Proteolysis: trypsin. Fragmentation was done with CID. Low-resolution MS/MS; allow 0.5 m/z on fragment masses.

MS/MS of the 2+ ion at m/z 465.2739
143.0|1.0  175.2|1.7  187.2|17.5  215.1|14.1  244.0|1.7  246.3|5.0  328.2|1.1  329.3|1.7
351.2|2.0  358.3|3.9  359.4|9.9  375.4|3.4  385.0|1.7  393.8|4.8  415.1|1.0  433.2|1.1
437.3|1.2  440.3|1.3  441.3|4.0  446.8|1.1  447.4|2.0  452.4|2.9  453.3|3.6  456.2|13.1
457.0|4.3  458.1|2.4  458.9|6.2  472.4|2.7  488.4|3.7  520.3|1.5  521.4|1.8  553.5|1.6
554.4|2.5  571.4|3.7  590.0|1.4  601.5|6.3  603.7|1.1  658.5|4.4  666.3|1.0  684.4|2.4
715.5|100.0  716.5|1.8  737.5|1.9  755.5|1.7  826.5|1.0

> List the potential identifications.
TINEIIAR
Confidence: 99%

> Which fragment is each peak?
| m/z | ion |
|---|---|
| 715.5 | y6 |
| 187.2 | a2 |
| 215.1 | b2 |
| 456.2 | precursor-H2O++ |
| 359.4 | y3 |
| 601.5 | y5 |
| 246.3 | y2 |
| 441.3 | b4-NH3 |
| 358.3 | y6++ |
| 571.4 | b5 |
| 472.4 | y4 |
| 554.4 | b5-NH3 |
| 684.4 | b6 |
| 716.5 | y6 13C |
| 175.2 | y1 |

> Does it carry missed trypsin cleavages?
Zero missed sites.